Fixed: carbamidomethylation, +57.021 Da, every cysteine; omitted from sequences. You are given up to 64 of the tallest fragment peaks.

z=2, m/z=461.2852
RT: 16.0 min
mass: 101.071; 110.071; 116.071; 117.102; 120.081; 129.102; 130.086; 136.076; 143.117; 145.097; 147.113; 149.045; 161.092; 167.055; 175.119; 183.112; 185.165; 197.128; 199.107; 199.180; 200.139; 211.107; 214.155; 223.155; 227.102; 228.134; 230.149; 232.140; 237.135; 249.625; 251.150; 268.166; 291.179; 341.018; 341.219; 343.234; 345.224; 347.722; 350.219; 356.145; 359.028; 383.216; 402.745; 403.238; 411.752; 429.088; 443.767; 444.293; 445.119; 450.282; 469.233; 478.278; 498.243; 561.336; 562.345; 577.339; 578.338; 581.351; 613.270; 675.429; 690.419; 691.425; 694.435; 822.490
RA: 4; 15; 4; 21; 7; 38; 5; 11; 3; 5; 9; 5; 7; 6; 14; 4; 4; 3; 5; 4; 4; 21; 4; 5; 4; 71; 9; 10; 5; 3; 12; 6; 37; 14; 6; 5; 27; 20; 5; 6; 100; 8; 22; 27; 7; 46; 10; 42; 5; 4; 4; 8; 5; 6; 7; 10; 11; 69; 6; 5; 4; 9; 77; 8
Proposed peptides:
- VQLHVLGR [firm]
Precursor error: +0.3 ppm; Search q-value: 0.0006; Protein match: Semaphorin-3F (SEMA3F, Q13275); Location: 692-699; Observed mass: 920.556 Da
Fragment annotation: y(1) 175.119 | y(2) 232.140 | y(3) 345.224 | y(4) 444.293 | y(5) 581.351 | y(5)++ 291.179 | y(6) 694.435 | y(6)++ 347.722 | y(7) 822.490 | y(7)++ 411.752 | b(2) 228.134 | b(3) 341.219 | b(4) 478.278 | b(5) 577.339 | y(7)-NH3++ 403.238 | b(2)-NH3 211.107 | a(2) 200.139 | a(4) 450.282 | internal LH-CO 223.155 | internal HV 237.135 | internal LH 251.150 | internal LHV 350.219 | imm(Q) 101.071 | imm(H) 110.071

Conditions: Sample: Homo sapiens. Recorded for this sample: material: sperm; extract: acid-extracted protamines, gel bands of protamine 1 and 2. The protease used was trypsin. What were the spectra measured on? Orbitrap Fusion Lumos.